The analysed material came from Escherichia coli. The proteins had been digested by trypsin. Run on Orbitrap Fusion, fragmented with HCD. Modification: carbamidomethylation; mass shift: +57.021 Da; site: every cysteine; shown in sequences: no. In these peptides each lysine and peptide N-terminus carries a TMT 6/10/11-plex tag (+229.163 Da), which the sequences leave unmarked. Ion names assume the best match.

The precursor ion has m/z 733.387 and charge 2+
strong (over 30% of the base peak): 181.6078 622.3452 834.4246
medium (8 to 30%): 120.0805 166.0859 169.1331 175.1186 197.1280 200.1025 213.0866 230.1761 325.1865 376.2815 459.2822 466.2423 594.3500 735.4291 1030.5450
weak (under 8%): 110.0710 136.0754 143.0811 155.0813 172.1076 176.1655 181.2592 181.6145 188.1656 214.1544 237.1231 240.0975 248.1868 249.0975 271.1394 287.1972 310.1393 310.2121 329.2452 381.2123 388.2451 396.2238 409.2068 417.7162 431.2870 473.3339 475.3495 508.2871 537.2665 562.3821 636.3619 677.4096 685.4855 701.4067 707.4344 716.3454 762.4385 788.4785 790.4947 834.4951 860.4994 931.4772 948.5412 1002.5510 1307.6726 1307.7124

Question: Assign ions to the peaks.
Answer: 166.09 (y1); 237.12 (y2); 287.20 (b1); 388.25 (b2); 459.28 (b3); 622.35 (b4); 834.42 (b6); 931.48 (b7); 1030.55 (b8); 431.29 (a3); 594.35 (a4); 1002.55 (a8); 143.08 (AA internal); 169.13 (PV-CO internal); 172.11 (QA-CO internal); 197.13 (PV internal); 200.10 (QA internal); 213.09 (PD internal); 271.14 (QAA internal); 310.14 (PDP internal); 325.19 (PVQ internal); 396.22 (PVQA internal); 537.27 (PDPVQ internal); 120.08 (F immonium); 136.08 (Y immonium)

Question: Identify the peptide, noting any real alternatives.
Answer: GTAYPDPVQAAF 99%

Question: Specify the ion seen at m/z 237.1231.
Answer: Identity of m/z 237.1231: y2 - the last 2 residues (AF), charge 1+.